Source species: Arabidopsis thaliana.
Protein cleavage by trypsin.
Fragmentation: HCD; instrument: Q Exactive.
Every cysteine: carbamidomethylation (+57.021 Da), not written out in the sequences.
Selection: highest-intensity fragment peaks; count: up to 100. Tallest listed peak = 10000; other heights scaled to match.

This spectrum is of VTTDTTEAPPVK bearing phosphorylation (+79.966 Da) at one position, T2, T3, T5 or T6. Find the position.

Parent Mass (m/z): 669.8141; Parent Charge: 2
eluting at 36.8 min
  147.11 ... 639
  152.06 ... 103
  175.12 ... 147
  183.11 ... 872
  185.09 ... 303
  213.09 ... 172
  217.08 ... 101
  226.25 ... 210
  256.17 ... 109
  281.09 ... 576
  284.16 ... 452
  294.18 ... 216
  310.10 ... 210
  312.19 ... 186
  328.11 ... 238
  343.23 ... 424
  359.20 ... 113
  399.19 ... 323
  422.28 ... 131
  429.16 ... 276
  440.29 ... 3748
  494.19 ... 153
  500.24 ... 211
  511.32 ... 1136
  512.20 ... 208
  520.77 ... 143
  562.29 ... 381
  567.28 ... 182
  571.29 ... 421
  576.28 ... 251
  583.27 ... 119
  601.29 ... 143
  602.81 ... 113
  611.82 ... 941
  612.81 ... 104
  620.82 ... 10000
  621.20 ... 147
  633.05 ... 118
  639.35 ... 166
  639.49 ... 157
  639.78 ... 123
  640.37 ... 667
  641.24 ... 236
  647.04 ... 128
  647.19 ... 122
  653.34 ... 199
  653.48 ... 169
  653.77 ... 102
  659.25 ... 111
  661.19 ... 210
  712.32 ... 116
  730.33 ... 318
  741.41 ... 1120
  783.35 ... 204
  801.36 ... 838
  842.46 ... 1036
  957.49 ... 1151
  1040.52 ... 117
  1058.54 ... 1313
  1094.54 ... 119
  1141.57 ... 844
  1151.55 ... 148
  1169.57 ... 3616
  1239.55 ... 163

The fragment evidence, b2 at 281.09 and y10 at 1058.54, agrees with T2 but not with T3. The ion evidence from y8 at 842.46, y9 at 957.49 and y10 at 1058.54 matches a modified T2 and not a modification on T5. ion(s): y7 at 741.41, y9 at 957.49 and y10 at 1058.54 | fits: T2 | does not fit: T6. Result: site T2, VT[Phospho]TDTTEAPPVK.

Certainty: almost certain
Interpreted peaks: 147.11 [y1] | 183.11 [b2-98] | 217.08 [internal-TD] | 281.09 [b2] | 284.16 [b3-98] | 294.18 [internal-PPV] | 343.23 [y3] | 399.19 [b4-98] | 422.28 [y4-18] | 440.29 [y4] | 500.24 [b5-98] | 511.32 [y5] | 520.77 [y10-18^2] | 571.29 [y11-98^2] | 601.29 [b6-98] | 620.82 [p-98^2] | 640.37 [y6] | 741.41 [y7] | 801.36 [b8-98] | 842.46 [y8] | 957.49 [y9] | 1040.52 [y10-18] | 1058.54 [y10] | 1094.54 [b11-98] | 1141.57 [y11-98] | 1239.55 [y11]